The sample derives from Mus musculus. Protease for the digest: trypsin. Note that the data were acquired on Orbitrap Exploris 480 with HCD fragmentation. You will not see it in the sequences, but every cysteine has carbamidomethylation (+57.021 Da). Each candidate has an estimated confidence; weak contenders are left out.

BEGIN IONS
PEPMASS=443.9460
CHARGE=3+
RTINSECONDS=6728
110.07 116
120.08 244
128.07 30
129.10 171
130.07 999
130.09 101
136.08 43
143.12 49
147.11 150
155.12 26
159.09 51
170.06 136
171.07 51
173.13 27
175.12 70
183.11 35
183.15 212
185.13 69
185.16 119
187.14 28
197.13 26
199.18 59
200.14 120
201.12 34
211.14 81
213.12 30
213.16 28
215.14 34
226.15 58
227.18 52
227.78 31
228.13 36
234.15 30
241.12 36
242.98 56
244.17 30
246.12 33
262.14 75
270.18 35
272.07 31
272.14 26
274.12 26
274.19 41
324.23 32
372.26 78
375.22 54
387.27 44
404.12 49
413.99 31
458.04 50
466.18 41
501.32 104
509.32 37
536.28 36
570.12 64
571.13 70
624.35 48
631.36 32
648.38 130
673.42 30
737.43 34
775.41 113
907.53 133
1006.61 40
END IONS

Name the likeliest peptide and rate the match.
PILVGLLDHPKK - 98%

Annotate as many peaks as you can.
110.07 = Imm-H, 129.10 = y1-H2O, 130.09 = y1-NH3, 147.11 = y1, 183.15 = a2, 211.14 = b2, 270.18 = int. LVG, 324.23 = b3, 372.26 = y3, 509.32 = y4, 624.35 = y5, 737.43 = y6, 907.53 = y8, 1006.61 = y9

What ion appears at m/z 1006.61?
Ion: y9. m/z: 1006.61. Corresponds to the last 9 residues (VGLLDHPKK), charge 1+.

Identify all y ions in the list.
y1, y3, y4, y5, y6, y8 and y9.

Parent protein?
Catenin delta-1 (Ctnnd1, P30999), residues 411 to 422 (other genes whose proteins hold it: 2).